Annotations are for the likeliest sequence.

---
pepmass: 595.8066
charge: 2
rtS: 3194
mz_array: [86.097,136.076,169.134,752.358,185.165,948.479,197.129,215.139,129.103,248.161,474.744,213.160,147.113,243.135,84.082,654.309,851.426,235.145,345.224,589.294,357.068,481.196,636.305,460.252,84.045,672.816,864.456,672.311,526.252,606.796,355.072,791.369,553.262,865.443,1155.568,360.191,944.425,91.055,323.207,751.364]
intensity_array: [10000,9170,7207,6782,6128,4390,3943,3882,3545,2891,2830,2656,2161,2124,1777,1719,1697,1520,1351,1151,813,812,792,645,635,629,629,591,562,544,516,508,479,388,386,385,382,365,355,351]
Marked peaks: 345.224 is y3, 460.252 is y4, 589.294 is y5, 752.358 is y6, 851.426 is y7, 948.479 is y8, 474.744 is y8^2+, 243.135 is b2, 215.139 is a2, 169.134 is int(PV-CO), 197.129 is int(PV), 360.191 is int(PVY), 84.045 is E-H2O immonium, 86.097 is L/I immonium, 136.076 is Y immonium
Call: LEPVYEDLGR (very strong)
Mods: none; Bond coverage: 6 of 9; Protein: Protein disulfide-isomerase (PF3D7_0827900, C0H4Y6); Taxon: Plasmodium falciparum; Precursor neutral mass: 1189.599 Da; Residues the ladder does not order: L1-E2, L8-R10
Another precursor seems to contribute: VIMSAPPKDDTPIYVMGINHHQYDTK [z=5] - 147.113 is y1, 213.160 is b2, 248.161 is y2, 526.252 is y4, 654.309 is y5, 791.369 is y6, 1155.568 is b11

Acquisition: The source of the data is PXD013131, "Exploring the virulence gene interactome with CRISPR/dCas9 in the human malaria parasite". This sample is of Plasmodium falciparum 3D7 origin. Formaldehyde cross-linked ring-stage parasites, nuclear chromatin sonicated, anti-HA immunoprecipitation of dCas9-3HA, on-bead trypsin/LysC digestion, C18 StageTip desalting; nanoLC-MS/MS data-dependent label-free on Q Exactive HF-X. Experimental condition: strain: 3D7. For digestion, trypsin was used. Mass spectrometer: Q Exactive HF-X. Fragmentation method: HCD.